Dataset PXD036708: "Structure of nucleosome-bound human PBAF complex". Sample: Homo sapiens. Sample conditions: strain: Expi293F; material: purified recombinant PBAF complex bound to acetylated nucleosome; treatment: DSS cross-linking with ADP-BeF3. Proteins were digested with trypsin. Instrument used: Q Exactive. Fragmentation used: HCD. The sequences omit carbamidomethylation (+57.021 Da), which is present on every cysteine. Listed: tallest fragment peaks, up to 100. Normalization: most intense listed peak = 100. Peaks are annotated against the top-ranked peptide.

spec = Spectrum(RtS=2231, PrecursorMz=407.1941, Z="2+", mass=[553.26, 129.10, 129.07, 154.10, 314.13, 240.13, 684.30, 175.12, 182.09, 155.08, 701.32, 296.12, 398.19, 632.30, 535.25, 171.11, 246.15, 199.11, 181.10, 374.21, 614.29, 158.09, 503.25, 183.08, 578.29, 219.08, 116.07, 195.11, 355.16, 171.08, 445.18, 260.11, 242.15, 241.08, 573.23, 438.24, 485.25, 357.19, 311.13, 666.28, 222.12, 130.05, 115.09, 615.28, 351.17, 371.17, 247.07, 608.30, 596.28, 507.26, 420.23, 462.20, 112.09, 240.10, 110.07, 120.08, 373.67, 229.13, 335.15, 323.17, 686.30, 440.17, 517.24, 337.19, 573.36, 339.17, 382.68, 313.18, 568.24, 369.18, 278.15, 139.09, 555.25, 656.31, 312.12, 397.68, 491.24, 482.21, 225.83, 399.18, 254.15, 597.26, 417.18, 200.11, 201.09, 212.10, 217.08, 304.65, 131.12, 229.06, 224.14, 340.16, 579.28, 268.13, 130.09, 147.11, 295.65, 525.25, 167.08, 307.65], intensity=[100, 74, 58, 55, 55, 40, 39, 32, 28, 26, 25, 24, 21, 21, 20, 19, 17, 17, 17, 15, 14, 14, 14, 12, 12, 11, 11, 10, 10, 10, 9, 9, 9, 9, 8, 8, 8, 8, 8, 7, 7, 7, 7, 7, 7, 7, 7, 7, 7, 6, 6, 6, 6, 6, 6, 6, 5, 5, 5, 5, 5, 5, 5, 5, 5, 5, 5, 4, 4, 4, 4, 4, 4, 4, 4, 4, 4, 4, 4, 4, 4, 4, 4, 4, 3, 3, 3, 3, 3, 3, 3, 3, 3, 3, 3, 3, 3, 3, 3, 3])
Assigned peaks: y1 = 175.12; y2 = 246.15; y3 = 374.21; y4 = 503.25; b2 = 183.08; b3 = 311.13; b4 = 440.17; b5 = 568.24; y1-NH3 = 158.09; y2-NH3 = 229.13; y3-NH3 = 357.19; y4-H2O = 485.25; y5-NH3 = 614.29; y5-NH3++ = 307.65; a2 = 155.08; prec-H2O++ = 398.19; imm. R-NH3 = 112.09
Call: (-17.03)-QAQEQAR (near certain)
Mods: cyclisation to pyroglutamate on the N-terminus
Formula: C32H52N12O13
Calculated monoisotopic mass: 812.3777 Da
Bonds covered: 5 of 6
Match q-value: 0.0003
Protein match: Uncharacterized protein KIAA2012 (KIAA2012, Q0VF49)
Location: 1165-1171